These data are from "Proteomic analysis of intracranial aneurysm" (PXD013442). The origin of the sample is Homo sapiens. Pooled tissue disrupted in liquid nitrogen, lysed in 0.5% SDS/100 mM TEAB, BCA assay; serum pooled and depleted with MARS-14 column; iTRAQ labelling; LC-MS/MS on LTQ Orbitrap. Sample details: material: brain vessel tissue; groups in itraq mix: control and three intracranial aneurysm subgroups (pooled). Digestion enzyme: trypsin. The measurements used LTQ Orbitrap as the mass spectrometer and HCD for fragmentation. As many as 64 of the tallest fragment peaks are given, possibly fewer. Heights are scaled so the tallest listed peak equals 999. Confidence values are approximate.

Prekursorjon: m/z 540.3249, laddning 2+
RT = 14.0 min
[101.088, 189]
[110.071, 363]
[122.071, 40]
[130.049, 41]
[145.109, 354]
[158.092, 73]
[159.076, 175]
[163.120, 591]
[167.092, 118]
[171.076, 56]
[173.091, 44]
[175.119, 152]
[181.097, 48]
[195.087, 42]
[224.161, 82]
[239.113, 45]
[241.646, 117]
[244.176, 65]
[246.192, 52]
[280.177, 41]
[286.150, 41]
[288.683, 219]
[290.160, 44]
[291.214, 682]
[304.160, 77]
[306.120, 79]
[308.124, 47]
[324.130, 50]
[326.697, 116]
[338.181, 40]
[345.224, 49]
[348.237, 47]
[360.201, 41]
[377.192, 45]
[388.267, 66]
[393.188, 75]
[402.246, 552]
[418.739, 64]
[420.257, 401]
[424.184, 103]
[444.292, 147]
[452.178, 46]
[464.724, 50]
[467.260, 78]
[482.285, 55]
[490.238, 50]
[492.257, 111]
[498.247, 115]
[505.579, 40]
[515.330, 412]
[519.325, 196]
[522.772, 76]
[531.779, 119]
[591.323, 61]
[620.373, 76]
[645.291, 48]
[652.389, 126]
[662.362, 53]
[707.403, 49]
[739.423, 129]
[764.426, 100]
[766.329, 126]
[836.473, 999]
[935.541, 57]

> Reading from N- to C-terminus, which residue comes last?
It is arginine (R).

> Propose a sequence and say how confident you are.
* (itraq4)-VPSHAVVAR, 99%

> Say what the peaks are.
110.071 [imm H], 145.109 [intact tag], 158.092 [y(1)-NH3], 175.119 [y(1)], 244.176 [b(1)], 326.697 [y(6)(2+)], 345.224 [y(3)], 393.188 [int PSHA], 418.739 [y(8)(2+)], 444.292 [y(4)], 492.257 [int PSHAV], 515.330 [y(5)], 591.323 [int PSHAVV], 652.389 [y(6)], 739.423 [y(7)], 836.473 [y(8)]

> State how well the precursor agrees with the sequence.
We calculate m/z 540.3257, so the error is -1.5 ppm.

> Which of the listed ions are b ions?
b1.

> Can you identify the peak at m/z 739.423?
The identity of the m/z 739.423 peak is y(7): the last 7 residues (SHAVVAR), charge 1+.

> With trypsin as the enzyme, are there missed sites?
No, none.